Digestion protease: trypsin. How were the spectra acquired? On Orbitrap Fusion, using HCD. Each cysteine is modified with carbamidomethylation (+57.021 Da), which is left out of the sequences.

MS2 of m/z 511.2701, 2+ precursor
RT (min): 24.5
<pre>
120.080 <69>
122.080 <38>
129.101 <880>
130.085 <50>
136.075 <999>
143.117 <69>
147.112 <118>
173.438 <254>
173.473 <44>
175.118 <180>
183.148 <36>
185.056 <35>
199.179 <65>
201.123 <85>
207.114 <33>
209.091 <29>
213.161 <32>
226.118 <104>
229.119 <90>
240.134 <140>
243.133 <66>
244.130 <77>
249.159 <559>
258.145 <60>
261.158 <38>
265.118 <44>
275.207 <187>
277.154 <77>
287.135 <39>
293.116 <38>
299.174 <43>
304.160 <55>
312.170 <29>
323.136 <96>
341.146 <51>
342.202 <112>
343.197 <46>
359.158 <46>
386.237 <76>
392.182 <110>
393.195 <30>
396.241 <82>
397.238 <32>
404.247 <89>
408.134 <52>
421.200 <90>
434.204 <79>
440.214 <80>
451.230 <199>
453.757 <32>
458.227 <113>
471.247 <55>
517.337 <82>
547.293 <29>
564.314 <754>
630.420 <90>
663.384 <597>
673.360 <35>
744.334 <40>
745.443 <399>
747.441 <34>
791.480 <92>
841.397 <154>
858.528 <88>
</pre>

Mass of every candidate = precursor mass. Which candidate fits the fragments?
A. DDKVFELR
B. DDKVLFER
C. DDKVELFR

DDKVLFER, listed as B.

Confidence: very strong
Peak labels: 564.314 y4, 663.384 y5, 451.230 y3, 175.118 y1, 458.227 b4, 791.480 y6, 396.241 y6^2+, 440.214 b4-18, 434.204 y3-17, 277.154 b5-18^2+, 120.080 immonium F, 304.160 y2, 341.146 b3-18, 343.197 int DKV, 359.158 b3, 287.135 y2-17, 453.757 y7^2+, 547.293 y4-17